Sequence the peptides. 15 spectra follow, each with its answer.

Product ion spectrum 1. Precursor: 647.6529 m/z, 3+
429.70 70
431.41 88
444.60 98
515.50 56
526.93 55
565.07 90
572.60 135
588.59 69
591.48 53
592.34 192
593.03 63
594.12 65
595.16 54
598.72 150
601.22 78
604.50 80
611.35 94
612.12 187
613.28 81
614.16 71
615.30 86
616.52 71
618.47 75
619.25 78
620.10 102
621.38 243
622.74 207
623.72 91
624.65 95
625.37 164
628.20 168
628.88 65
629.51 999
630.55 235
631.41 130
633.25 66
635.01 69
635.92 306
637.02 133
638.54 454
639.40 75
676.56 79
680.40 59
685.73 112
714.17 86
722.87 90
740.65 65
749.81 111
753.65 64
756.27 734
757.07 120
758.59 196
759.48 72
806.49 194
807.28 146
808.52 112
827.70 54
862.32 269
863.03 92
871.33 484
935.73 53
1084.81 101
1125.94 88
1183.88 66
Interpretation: AEETPAVKEEVEGGAPEAK (confident, 99%)
Modified residues: none | Error: -0.3 ppm | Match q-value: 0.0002 | Source protein: CRAL-TRIO domain-containing protein (SELMODRAFT_124840, D8SU07)
Peaks accounted for:
m/z 629.51: y(7)
m/z 756.27: y(15)^2+
m/z 871.33: y(17)^2+
m/z 630.55: y(7) M+1
m/z 622.74: y(12)^2+
m/z 758.59: y(8)
m/z 806.49: y(16)^2+
m/z 592.34: b(11)^2+
m/z 572.60: y(6)
m/z 685.73: b(13)^2+
m/z 749.81: b(15)^2+
m/z 1084.81: b(10)
m/z 444.60: y(4)
m/z 431.41: b(4)
m/z 714.17: b(14)^2+
m/z 759.48: y(8) M+1
m/z 429.70: y(9)^2+
m/z 1183.88: b(11)
m/z 680.40: b(7)-H2O
m/z 515.50: y(5)
m/z 935.73: y(18)^2+

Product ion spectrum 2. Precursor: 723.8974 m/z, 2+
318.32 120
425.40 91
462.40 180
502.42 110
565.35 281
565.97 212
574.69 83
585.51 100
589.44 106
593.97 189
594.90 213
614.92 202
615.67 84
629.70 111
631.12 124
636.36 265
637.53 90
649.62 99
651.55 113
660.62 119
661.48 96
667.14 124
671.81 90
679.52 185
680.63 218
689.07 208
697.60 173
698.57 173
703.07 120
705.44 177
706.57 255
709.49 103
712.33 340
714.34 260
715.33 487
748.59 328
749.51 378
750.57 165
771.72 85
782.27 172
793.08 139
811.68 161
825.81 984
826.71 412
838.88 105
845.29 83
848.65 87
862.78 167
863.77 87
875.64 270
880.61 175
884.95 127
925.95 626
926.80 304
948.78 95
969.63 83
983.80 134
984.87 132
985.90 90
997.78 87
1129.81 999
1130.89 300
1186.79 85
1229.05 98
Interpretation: AFVPAVLLGESESK (probable, 90%)
Modified residues: none | Error: +2.5 ppm | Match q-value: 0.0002
Peaks accounted for:
m/z 1129.81: y(11)
m/z 715.33: precursor-H2O^2+
m/z 749.51: y(7)
m/z 1130.89: y(11) M+1
m/z 636.36: y(6)
m/z 614.92: y(12)^2+
m/z 698.57: b(7)
m/z 750.57: y(7) M+1
m/z 811.68: b(8)
m/z 318.32: b(3)
m/z 585.51: b(6)
m/z 637.53: y(6) M+1
m/z 997.78: b(10)

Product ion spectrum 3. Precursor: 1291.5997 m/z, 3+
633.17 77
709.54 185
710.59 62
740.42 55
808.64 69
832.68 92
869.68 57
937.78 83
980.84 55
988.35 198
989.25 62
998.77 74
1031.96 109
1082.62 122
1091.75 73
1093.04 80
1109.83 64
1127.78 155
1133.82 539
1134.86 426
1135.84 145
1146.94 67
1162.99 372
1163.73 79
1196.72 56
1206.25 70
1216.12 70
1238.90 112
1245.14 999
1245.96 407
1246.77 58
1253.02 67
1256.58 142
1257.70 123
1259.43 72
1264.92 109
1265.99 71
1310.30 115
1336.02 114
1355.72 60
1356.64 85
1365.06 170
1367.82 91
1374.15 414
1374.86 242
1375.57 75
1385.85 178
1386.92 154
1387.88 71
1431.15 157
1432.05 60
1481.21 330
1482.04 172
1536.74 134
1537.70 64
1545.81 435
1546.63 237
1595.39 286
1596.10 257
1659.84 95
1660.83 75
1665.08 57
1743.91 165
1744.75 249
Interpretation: EEEPAEVETLEEPVETSPVDEQAAMPVEVPEQHAK (probable, 90%)
Modified residues: none | Error: -1.6 ppm | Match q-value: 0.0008 | Source protein: Uncharacterized protein (SELMODRAFT_443333, D8S0I6)
Peaks accounted for:
m/z 1133.82: y(10)
m/z 1134.86: y(10) M+1
m/z 1162.99: y(32)^3+
m/z 988.35: y(18)^2+
m/z 709.54: y(6)
m/z 1385.85: b(12)
m/z 1365.06: y(25)-H2O^2+
m/z 1127.78: b(10)
m/z 1386.92: b(12) M+1
m/z 1256.58: b(11)
m/z 1257.70: b(11) M+1
m/z 1336.02: y(12)
m/z 1264.92: y(11)
m/z 1031.96: y(19)^2+
m/z 832.68: y(15)^2+
m/z 1367.82: b(12)-H2O
m/z 937.78: y(8)
m/z 633.17: y(11)^2+
m/z 998.77: b(18)^2+
m/z 1265.99: y(11) M+1
m/z 808.64: y(7)
m/z 1146.94: y(21)^2+
m/z 1109.83: b(10)-H2O
m/z 710.59: y(6) M+1

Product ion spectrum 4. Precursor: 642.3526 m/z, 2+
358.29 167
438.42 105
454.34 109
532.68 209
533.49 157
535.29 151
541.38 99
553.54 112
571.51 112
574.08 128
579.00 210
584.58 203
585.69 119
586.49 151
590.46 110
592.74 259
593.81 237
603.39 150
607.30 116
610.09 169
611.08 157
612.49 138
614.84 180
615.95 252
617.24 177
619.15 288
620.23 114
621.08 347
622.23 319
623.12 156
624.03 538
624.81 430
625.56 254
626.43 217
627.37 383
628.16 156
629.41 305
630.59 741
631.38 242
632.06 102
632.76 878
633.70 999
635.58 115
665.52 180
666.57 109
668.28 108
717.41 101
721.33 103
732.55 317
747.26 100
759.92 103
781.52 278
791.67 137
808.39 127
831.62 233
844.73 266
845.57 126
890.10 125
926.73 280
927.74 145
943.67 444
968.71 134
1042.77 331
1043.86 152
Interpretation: IKVDQENVPGGK (confident, 99%)
Modified residues: none | Error: +2.0 ppm | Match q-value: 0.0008
Peaks accounted for:
m/z 633.70: precursor-H2O^2+
m/z 943.67: y(9)
m/z 1042.77: y(10)
m/z 926.73: b(8)
m/z 584.58: b(5)
m/z 358.29: y(4)
m/z 1043.86: y(10) M+1
m/z 927.74: b(8) M+1
m/z 571.51: y(6)
m/z 438.42: b(4)-H2O

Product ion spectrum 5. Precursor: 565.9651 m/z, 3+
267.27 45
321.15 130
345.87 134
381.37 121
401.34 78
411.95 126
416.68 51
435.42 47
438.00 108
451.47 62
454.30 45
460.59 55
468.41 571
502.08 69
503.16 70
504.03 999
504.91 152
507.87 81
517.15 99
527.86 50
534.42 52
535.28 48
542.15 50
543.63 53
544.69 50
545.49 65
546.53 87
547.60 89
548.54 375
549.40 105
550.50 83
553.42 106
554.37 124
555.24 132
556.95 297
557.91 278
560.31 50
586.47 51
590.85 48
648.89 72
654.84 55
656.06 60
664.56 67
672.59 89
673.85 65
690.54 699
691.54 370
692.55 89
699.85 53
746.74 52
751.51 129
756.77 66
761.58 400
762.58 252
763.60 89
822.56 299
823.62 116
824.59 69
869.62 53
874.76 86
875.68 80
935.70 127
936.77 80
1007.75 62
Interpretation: YAM(ox)LGAAGAIAPEIFGK (probable, 90%)
Modified residues: oxidation on M3 | Error: +1.9 ppm | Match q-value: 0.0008
Peaks accounted for:
m/z 504.03: b(11)^2+
m/z 690.54: y(6)
m/z 468.41: b(10)^2+
m/z 761.58: y(7)
m/z 691.54: y(6) M+1
m/z 822.56: b(9)
m/z 762.58: y(7) M+1
m/z 345.87: y(6)^2+
m/z 751.51: b(8)
m/z 935.70: b(10)
m/z 411.95: b(9)^2+
m/z 381.37: y(7)^2+
m/z 823.62: b(9) M+1
m/z 438.00: y(8)^2+
m/z 672.59: y(6)-H2O
m/z 874.76: y(8)
m/z 936.77: b(10) M+1
m/z 502.08: y(10)^2+
m/z 664.56: b(14)-H2O^2+
m/z 534.42: b(5)-H2O

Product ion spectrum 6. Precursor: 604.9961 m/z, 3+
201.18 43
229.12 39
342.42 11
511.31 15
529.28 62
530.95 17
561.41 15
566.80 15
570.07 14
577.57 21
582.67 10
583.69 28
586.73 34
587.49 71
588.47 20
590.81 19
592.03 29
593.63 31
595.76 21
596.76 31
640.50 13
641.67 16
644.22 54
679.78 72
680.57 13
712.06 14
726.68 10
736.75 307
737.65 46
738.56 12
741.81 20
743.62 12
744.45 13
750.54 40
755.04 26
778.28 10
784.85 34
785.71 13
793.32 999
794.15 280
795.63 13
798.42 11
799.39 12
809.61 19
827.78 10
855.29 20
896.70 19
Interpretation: DILNALIEEIKQEER (confident, 99%)
Modified residues: none | Error: +2.0 ppm | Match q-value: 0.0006
Peaks accounted for:
m/z 793.32: y(13)^2+
m/z 736.75: y(12)^2+
m/z 587.49: y(9)^2+
m/z 201.18: a(2)
m/z 229.12: b(2)

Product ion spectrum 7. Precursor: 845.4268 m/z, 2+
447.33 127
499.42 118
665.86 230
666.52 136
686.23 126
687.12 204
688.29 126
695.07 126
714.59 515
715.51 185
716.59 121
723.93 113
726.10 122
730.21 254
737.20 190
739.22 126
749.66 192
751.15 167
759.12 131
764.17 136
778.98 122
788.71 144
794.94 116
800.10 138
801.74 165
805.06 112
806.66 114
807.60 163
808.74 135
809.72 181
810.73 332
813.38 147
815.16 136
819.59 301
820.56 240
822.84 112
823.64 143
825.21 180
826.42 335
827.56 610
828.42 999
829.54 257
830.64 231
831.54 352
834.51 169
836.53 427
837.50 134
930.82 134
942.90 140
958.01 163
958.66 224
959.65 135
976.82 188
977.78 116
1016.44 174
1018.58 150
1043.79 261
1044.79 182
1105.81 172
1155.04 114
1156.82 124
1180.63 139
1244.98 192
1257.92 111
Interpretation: DGFLTINSQPAVNGEK (probable, 90%)
Modified residues: none | Error: +1.2 ppm | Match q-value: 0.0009
Peaks accounted for:
m/z 714.59: y(7)
m/z 836.53: precursor-H2O^2+
m/z 831.54: b(8)-NH3
m/z 1043.79: y(10)
m/z 958.66: b(9)-H2O
m/z 976.82: b(9)
m/z 715.51: y(7) M+1
m/z 1044.79: y(10) M+1
m/z 447.33: y(4)
m/z 686.23: y(13)^2+
m/z 1156.82: y(11)
m/z 977.78: b(9) M+1
m/z 1257.92: y(12)

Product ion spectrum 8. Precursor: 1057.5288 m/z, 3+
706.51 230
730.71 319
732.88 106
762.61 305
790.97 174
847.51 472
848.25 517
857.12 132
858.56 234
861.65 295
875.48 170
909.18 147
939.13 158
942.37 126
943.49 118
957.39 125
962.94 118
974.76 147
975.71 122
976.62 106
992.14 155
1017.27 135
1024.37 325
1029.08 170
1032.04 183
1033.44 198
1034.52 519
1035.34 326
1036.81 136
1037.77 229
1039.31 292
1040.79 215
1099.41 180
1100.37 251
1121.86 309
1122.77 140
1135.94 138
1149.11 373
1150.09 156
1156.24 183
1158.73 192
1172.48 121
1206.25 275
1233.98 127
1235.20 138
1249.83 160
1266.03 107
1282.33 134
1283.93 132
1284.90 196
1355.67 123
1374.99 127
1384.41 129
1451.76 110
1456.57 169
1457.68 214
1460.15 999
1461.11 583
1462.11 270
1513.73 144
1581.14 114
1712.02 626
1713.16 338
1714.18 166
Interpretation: DGNVSGEDTPPTIDVTIPLQFLVDDSGQLK (probable, 90%)
Modified residues: none | Error: -0.7 ppm | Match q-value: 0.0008
Peaks accounted for:
m/z 1460.15: y(13)
m/z 1712.02: b(17)
m/z 1461.11: y(13) M+1
m/z 847.51: b(17)-H2O^2+ or a(9)
m/z 1149.11: y(21)^2+
m/z 1713.16: b(17) M+1
m/z 730.71: y(13)^2+
m/z 1121.86: y(10)
m/z 762.61: y(7)
m/z 861.65: y(8)
m/z 1100.37: y(20)^2+
m/z 858.56: b(9)-NH3
m/z 1099.41: b(21)^2+
m/z 875.48: b(9)
m/z 1456.57: b(28)^2+
m/z 1249.83: y(11)
m/z 974.76: y(9)
m/z 1122.77: y(10) M+1

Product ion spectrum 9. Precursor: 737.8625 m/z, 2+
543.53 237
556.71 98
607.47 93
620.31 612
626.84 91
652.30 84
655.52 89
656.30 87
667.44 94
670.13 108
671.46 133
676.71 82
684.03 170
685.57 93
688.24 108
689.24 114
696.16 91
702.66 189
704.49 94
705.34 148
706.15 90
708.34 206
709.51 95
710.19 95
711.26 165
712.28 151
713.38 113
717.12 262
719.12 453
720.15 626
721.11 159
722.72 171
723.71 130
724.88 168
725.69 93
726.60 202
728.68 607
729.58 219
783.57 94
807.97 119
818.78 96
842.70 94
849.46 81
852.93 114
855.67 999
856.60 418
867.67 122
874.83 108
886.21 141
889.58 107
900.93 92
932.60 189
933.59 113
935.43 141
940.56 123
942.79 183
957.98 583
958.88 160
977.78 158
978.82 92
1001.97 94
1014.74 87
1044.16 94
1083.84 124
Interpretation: DFEDLPSGAPASLR (probable, 90%)
Modified residues: none | Error: +0.3 ppm | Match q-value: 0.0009
Peaks accounted for:
m/z 855.67: y(9)
m/z 620.31: b(5)
m/z 728.68: precursor-H2O^2+
m/z 856.60: y(9) M+1
m/z 543.53: y(5)
m/z 932.60: b(9)
m/z 671.46: y(7)
m/z 1083.84: y(11)
m/z 933.59: b(9) M+1

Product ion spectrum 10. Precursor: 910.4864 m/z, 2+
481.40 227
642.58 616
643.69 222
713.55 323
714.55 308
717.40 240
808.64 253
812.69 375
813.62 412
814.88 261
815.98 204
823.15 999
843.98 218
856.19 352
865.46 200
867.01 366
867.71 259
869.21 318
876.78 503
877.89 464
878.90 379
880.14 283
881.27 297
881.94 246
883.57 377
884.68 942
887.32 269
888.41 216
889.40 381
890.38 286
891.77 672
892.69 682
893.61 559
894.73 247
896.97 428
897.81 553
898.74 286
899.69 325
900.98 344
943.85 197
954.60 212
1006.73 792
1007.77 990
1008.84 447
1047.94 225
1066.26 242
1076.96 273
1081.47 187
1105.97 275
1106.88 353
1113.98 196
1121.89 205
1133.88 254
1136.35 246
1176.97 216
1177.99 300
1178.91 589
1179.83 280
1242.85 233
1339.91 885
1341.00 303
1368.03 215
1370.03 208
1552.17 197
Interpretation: HMVLPEGISVDPSTLPK (probable, 90%)
Modified residues: none | Error: +1.8 ppm | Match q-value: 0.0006
Peaks accounted for:
m/z 1339.91: y(13)
m/z 642.58: y(6)
m/z 1178.91: b(11)
m/z 1341.00: y(13) M+1
m/z 1179.83: b(11) M+1
m/z 1242.85: y(12)
m/z 481.40: b(4)
m/z 643.69: y(6) M+1
m/z 1552.17: y(15)
m/z 943.85: y(9)
m/z 1113.98: y(11)

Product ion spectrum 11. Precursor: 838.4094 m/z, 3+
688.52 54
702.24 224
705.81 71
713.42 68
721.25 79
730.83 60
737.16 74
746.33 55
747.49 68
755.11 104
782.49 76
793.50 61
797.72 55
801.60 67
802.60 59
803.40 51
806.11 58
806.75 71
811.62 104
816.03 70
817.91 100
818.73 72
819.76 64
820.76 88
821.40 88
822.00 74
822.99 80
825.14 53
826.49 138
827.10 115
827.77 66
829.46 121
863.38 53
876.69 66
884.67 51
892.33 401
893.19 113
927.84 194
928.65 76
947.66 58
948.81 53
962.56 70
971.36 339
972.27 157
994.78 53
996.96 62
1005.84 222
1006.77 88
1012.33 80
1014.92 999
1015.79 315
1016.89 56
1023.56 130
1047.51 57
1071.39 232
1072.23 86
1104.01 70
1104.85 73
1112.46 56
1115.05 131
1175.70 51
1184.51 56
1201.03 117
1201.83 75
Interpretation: LGDSLSSAGDVAHQAVEEQQSLGSK (confident, 99%)
Modified residues: none | Error: +0.9 ppm | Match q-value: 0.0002 | Source protein: TMEM205-like domain-containing protein (SELMODRAFT_440470, D8RDI3)
Peaks accounted for:
m/z 1014.92: y(20)^2+
m/z 892.33: y(17)^2+
m/z 971.36: y(19)^2+
m/z 1071.39: y(21)^2+
m/z 927.84: y(18)^2+
m/z 1201.03: y(24)^2+
m/z 755.11: b(16)^2+
m/z 1012.33: b(20)^2+

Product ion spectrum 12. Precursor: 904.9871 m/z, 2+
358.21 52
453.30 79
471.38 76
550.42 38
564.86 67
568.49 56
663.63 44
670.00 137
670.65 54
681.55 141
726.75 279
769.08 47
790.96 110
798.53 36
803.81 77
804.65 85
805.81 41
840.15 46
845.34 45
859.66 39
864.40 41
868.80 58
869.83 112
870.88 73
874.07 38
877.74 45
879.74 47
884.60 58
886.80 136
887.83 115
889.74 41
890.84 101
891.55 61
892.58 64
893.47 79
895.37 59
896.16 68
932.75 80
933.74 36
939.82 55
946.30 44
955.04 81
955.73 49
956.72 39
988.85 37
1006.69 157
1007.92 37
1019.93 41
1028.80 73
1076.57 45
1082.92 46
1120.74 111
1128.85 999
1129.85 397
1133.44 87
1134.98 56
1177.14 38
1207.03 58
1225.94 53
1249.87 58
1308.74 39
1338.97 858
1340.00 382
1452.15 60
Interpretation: EVELPIPVEQLQESAK (confident, 99%)
Modified residues: none | Error: +1.6 ppm | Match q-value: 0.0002
Peaks accounted for:
m/z 1128.85: y(10)
m/z 1338.97: y(12)
m/z 1129.85: y(10) M+1
m/z 1340.00: y(12) M+1
m/z 726.75: y(13)^2+
m/z 1006.69: b(9)
m/z 681.55: b(6)
m/z 670.00: y(12)^2+
m/z 790.96: y(14)^2+
m/z 932.75: y(8)
m/z 803.81: y(7)
m/z 471.38: b(4)
m/z 896.16: precursor-H2O^2+
m/z 1452.15: y(13)
m/z 1134.98: b(10)
m/z 568.49: b(5)
m/z 358.21: b(3)
m/z 877.74: b(8)
m/z 663.63: b(6)-H2O
m/z 859.66: b(8)-H2O
m/z 550.42: b(5)-H2O
m/z 988.85: b(9)-H2O
m/z 933.74: y(8) M+1

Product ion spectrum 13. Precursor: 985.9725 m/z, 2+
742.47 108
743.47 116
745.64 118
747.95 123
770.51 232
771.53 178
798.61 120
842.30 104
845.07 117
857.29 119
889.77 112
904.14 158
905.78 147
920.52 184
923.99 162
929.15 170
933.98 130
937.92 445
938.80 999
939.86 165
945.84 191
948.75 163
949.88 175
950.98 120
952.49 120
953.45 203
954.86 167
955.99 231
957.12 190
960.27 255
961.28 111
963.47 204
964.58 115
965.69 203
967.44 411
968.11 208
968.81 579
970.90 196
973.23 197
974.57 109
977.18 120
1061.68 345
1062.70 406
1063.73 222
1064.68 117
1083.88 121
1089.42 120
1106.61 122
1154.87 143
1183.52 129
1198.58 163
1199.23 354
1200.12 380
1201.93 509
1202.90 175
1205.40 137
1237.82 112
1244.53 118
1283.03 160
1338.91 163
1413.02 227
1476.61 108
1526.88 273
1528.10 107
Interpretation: NNEQFHPDFVAINPNSK (probable, 90%)
Modified residues: none | Error: +1.1 ppm | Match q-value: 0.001
Peaks accounted for:
m/z 1201.93: y(11)
m/z 1526.88: b(13)
m/z 770.51: b(6)
m/z 1413.02: b(12)
m/z 1202.90: y(11) M+1
m/z 929.15: y(16)^2+
m/z 1338.91: y(12)
m/z 977.18: precursor-H2O^2+
m/z 743.47: y(7)
m/z 742.47: a(6)

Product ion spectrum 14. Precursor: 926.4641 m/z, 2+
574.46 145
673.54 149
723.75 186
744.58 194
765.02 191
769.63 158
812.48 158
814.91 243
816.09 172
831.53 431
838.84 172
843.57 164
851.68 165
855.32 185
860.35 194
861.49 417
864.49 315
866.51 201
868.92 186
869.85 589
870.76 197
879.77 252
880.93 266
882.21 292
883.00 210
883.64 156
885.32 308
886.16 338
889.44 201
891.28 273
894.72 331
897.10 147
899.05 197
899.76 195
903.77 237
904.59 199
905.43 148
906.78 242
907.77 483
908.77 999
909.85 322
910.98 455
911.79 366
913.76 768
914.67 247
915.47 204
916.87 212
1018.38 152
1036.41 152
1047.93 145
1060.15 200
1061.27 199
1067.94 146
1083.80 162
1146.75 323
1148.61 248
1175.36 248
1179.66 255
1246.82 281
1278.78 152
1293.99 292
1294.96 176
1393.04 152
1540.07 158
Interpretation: NPTFVM(ox)SDSLAVDALQK (confident, 99%)
Modified residues: oxidation on M6 | Error: +2.8 ppm | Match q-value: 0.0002
Peaks accounted for:
m/z 908.77: b(8)
m/z 869.85: y(16)^2+
m/z 1146.75: y(11)
m/z 909.85: b(8) M+1
m/z 1293.99: y(12)
m/z 1179.66: b(11)
m/z 744.58: y(7)
m/z 1294.96: y(12) M+1
m/z 1540.07: y(14)
m/z 1278.78: b(12)
m/z 1393.04: y(13)
m/z 673.54: y(6)
m/z 574.46: y(5)

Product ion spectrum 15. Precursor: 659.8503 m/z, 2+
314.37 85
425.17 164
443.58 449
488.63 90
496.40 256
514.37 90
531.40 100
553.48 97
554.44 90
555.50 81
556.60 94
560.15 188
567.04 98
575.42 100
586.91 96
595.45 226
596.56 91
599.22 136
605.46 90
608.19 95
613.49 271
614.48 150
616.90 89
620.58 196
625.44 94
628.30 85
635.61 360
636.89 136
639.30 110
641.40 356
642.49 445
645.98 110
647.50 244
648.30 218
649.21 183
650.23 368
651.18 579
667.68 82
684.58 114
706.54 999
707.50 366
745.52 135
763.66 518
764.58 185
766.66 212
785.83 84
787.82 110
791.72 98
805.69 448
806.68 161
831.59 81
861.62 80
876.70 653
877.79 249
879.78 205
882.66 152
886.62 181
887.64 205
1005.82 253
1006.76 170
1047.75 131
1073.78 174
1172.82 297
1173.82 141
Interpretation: EALEAVAM(ox)ELVK (confident, 99%)
Modified residues: oxidation on M8 | Error: +0.8 ppm | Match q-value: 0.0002 | Source protein: Cyanobacterial aminoacyl-tRNA synthetase CAAD domain-containing protein (SELMODRAFT_423707, D8SMM1)
Peaks accounted for:
m/z 706.54: y(6)
m/z 876.70: y(8)
m/z 651.18: precursor-H2O^2+
m/z 443.58: b(4)
m/z 805.69: y(7)
m/z 707.50: y(6) M+1
m/z 635.61: y(5)
m/z 1172.82: b(11)
m/z 613.49: b(6)
m/z 496.40: b(5)-H2O
m/z 1005.82: y(9)
m/z 877.79: y(8) M+1
m/z 595.45: b(6)-H2O or y(11)^2+
m/z 560.15: y(10)^2+
m/z 1073.78: b(10)
m/z 1006.76: y(9) M+1
m/z 806.68: y(7) M+1
m/z 1173.82: b(11) M+1
m/z 684.58: b(7)
m/z 488.63: y(4)
m/z 514.37: b(5)
m/z 314.37: b(3)
m/z 831.59: b(8)

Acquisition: The biological source of the sample is Selaginella moellendorffii. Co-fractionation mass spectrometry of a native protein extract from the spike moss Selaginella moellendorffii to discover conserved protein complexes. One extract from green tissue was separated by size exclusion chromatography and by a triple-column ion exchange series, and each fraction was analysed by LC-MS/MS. The protease here was trypsin. Measured on Orbitrap Fusion Lumos. Fragment tolerance: 0.5 m/z.